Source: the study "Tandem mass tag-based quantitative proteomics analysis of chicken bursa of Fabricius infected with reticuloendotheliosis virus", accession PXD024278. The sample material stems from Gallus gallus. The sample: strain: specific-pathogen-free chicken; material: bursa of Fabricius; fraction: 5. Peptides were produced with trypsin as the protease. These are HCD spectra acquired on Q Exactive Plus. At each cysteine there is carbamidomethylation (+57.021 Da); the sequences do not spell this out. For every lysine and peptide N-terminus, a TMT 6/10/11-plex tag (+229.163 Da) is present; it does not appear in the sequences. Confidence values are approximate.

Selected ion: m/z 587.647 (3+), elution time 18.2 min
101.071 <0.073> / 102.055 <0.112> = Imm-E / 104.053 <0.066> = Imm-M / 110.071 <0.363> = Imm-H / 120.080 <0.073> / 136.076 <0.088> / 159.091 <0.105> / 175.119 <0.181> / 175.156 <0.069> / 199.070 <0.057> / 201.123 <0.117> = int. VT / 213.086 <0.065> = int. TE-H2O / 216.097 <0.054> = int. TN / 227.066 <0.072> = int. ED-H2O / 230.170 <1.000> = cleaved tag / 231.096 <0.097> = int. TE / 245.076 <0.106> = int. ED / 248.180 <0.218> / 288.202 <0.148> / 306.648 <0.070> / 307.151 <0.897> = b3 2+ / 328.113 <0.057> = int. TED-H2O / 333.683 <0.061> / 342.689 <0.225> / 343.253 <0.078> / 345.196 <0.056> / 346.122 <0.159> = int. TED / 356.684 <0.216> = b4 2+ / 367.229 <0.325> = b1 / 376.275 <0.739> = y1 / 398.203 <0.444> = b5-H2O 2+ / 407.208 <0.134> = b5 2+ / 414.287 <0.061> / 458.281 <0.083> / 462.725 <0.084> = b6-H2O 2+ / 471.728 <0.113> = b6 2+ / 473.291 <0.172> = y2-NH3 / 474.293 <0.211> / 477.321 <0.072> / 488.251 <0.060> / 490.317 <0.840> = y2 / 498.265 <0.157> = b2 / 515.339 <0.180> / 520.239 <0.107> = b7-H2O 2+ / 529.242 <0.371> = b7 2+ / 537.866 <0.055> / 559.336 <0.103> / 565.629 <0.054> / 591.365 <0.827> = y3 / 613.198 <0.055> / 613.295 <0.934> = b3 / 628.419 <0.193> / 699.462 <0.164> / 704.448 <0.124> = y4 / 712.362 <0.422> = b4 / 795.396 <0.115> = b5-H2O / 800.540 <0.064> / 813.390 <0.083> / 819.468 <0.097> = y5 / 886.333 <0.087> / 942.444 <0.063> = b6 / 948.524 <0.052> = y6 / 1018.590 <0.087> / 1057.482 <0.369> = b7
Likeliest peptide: HMDVTEDLTNK
Confidence: 99%
Modifications: only the fixed ones | Formula: C69[13C]8H127N17[15N]2O25S | Backbone bonds with an ion: 10 of 10 | Precursor neutral mass: 1759.919 Da